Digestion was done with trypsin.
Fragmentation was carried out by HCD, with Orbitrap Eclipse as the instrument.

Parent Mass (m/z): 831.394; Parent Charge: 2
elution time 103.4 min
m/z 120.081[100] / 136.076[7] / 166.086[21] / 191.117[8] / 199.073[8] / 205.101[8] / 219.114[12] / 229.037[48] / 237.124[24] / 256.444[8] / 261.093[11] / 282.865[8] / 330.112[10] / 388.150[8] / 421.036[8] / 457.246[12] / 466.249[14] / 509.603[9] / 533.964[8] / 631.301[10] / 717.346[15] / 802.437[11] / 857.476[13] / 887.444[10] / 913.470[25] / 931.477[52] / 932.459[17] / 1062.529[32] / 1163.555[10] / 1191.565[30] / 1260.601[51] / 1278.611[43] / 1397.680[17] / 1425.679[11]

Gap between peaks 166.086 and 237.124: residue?
The gap is 71.038, which matches alanine (A), residue mass 71.037.

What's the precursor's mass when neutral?
Using (m/z − 1.00728) × 2, the mass is 1660.773 Da.

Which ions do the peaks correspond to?
120.081 immonium F; 931.477 b9; 1260.601 b12-H2O; 1278.611 b12; 1062.529 b10; 1191.565 b11; 913.470 b9-H2O; 237.124 y2; 166.086 y1; 1397.680 a13; 717.346 b7; 466.249 b9++; 457.246 b9-H2O++; 219.114 y2-H2O; 261.093 internal-ME; 1425.679 b13; 631.301 b12-NH3++

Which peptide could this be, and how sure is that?
  DRLSASSLTMESFAF - confident